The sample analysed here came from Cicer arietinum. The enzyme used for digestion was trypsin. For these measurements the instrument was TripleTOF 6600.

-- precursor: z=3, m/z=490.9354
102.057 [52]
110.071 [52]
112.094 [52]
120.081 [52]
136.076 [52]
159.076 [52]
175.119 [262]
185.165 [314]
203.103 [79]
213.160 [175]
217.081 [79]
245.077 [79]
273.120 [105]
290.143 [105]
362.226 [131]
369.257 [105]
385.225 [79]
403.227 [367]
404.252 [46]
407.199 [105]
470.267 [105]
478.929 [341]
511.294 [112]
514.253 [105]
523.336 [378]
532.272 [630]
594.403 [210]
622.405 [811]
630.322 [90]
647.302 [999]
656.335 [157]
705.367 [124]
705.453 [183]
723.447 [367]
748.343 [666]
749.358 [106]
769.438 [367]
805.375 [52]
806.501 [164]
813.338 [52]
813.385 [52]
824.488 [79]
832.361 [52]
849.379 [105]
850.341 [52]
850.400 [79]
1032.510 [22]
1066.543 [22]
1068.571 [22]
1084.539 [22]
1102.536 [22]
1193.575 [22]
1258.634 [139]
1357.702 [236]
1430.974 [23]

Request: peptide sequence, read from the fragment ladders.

The uncharged mass of the precursor at m/z 490.9354 (3+) is 1469.784 Da.

The y series goes from the C-terminus, and its starting value is water plus a proton (19.018):
y1 175.119: +156.101 = R
y2 290.143: +115.024 = D
y3 403.227: +113.084 = L/I
y4 532.272: +129.045 = E
y5 647.302: +115.030 = D
y6 748.343: +101.041 = T
y7 849.379: +101.036 = T
y? 1102.536: +253.157 = a gap (could be P + R, in either order)
y? 1258.634: +156.098 = R
y? 1357.702: +99.068 = V
What remains between the final y ion and the whole peptide (MH+)? 113.09 = L/I

Series: b; read from: N-terminus; start: a proton (1.007):
b2 213.160: +212.153 = a gap (could be L/I + V, in either order)
b3 369.257: +156.097 = R
b5 523.336: +154.079 = a gap (could be G + P, in either order)
b6 622.405: +99.069 = V
b7 723.447: +101.042 = T
b8 824.488: +101.041 = T
b10 1068.571: +244.083 = a gap (could be D + E, or M(+15.99) + P, in either order)
Mass difference, last b ion to MH+ minus H2O: 384.21 = a gap of unknown composition

These singly charged ions give only part of the sequence: LVR{154.079}VTTDELDR. Read L as L or I.

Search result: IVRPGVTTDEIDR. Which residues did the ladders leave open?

PG weighs 154.074, for the gap of 154.079.
The whole peptide comes to 1469.784 Da, against 1469.784 measured.

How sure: 0.99
Fragment matches:
175.119,y1+
185.165,a2+
203.103,int. TT
213.160,b2+
217.081,int. TD
245.077,int. DE
273.120,y2-NH3+
290.143,y2+
362.226,b7++
369.257,b3+
385.225,y3-H2O+
403.227,y3+
470.267,b9++
514.253,y4-H2O+
523.336,b5+
532.272,y4+
594.403,a6+
622.405,b6+
647.302,y5+
705.453,b7-H2O+
723.447,b7+
748.343,y6+
806.501,b8-H2O+
824.488,b8+
832.361,y7-NH3+
849.379,y7+
1068.571,b10+
1084.539,y10-H2O+
1102.536,y10+
1258.634,y11+
1357.702,y12+